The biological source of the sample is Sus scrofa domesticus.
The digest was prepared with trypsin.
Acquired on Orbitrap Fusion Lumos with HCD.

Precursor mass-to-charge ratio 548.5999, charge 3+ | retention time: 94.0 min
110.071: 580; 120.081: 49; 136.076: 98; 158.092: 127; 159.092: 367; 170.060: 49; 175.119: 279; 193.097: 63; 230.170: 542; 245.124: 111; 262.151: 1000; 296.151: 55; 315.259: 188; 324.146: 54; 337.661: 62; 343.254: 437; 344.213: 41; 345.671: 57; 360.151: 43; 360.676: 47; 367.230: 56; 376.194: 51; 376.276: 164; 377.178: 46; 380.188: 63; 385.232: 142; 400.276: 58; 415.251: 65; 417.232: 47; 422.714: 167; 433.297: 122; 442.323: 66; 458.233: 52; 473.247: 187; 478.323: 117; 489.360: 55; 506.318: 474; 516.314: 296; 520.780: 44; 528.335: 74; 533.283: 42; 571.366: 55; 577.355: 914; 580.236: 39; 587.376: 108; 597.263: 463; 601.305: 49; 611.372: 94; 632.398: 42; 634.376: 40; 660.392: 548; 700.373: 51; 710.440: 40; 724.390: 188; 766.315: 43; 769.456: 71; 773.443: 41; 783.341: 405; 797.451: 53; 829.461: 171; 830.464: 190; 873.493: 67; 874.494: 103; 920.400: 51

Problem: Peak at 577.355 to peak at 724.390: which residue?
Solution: Between the peaks lies a gap of 147.035, matching methionine (M) with oxidation, for which the residue mass is 147.035.

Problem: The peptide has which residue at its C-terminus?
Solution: It is arginine (R).

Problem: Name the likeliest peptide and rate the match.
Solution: (tmt)-IYAM(ox)HWGYDSR
Confidence: almost certain

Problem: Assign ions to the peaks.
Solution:
- 110.071: imm(H)
- 136.076: imm(Y)
- 158.092: y1-NH3
- 159.092: imm(W)
- 175.119: y1
- 230.170: whole tag
- 245.124: y2-NH3
- 262.151: y2
- 296.151: int. HW-CO
- 315.259: a1
- 324.146: int. HW
- 343.254: b1
- 360.151: y3-NH3
- 377.178: y3
- 478.323: a2
- 506.318: b2
- 577.355: b3
- 580.236: y5-NH3
- 597.263: y5
- 660.392: b4-CH4SO
- 724.390: b4
- 766.315: y6-NH3
- 783.341: y6
- 797.451: b5-CH4SO
- 920.400: y7

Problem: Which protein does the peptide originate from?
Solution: G protein subunit beta 4 (GNB4, A0A8D0P4X9), residues 58 to 68.